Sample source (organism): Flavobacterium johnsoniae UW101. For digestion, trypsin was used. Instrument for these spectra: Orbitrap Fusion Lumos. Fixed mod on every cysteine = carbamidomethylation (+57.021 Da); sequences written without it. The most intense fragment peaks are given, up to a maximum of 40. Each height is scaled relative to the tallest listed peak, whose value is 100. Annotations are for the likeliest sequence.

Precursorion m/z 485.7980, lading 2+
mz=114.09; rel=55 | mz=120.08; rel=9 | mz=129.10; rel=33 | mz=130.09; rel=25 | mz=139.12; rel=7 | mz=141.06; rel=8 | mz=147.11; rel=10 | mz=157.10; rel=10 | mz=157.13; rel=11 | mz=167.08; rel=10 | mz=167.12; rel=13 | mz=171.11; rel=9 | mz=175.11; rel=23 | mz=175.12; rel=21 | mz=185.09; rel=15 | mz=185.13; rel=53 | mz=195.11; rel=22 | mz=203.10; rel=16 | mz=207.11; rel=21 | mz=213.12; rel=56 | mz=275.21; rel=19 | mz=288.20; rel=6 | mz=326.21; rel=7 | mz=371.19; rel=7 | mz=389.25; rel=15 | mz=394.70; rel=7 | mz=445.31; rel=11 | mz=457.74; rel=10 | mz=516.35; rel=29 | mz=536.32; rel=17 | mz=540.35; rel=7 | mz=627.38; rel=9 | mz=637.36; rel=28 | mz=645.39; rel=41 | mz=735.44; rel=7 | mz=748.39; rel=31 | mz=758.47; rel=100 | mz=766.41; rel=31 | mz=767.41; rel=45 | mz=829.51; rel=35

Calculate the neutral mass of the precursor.
The m/z less the proton mass (1.00728), all multiplied by 2, is 969.581 Da.

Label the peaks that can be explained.
y1 at 147.11 | y2 at 275.21 | y4 at 445.31 | y5 at 516.35 | y6 at 645.39 | y7 at 758.47 | y8 at 829.51 | b2 at 213.12 | b3 at 326.21 | y1-H2O at 129.10 | y1-NH3 at 130.09 | y6-H2O at 627.38 | b2-H2O at 195.11 | a1 at 114.09 | a2 at 185.13 | internal-GL at 171.11 | internal-LEAG at 371.19

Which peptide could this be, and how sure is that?
(ac)-VALEAGLKK
Conf.: probable, 85%

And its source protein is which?
Small ribosomal subunit protein uS11 (rpsK, A5FN17), residues 71 to 79.

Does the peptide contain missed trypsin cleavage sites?
The peptide has 1, after K8.

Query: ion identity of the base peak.
The peak at m/z 758.47 is the ion y7, which here means the last 7 residues (LEAGLKK), charge 1+.